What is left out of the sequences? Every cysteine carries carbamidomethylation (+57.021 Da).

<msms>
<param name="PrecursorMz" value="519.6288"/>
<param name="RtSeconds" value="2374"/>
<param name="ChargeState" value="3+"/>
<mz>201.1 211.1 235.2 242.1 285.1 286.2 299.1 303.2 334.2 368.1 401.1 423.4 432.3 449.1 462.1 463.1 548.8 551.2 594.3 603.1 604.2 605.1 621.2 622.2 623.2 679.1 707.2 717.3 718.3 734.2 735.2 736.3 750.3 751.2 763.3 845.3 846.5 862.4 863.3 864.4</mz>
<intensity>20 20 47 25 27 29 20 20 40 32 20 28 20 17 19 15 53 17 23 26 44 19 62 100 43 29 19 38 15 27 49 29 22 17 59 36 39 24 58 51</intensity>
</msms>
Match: TVFLPHVPHLSGPR (prob. 0.90)
Modified residues: none
Formula: C73H113N21O17
Precursor error: +1.4 ppm
Explained intensity: 14%
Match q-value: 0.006
Protein match: Plipastatin synthase subunit E (ppsE, O31827)
Location: 73-86
Observed mass: 1555.865 Da
Residues the ladder does not order: T1-V2, F3-L4, P5-H6, P8-R14
Fragment annotation: 763.3 y7, 548.8 y10++, 679.1 y12++, 862.4 y8, 201.1 b2

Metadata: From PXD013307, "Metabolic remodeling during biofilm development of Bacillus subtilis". This one is from Bacillus subtilis subsp. subtilis NCIB 3610 = ATCC 6051 = DSM 10. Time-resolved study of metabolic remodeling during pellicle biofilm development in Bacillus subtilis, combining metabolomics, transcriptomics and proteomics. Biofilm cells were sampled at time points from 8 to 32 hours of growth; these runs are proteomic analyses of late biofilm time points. Conditions of this sample: strain: NCIB 3610; material: pellicle biofilm cells; time: 32 h. Enzymatic digestion was performed using trypsin. Fragmentation was done with HCD. Fragment masses are of low resolution, good to about 0.5 m/z.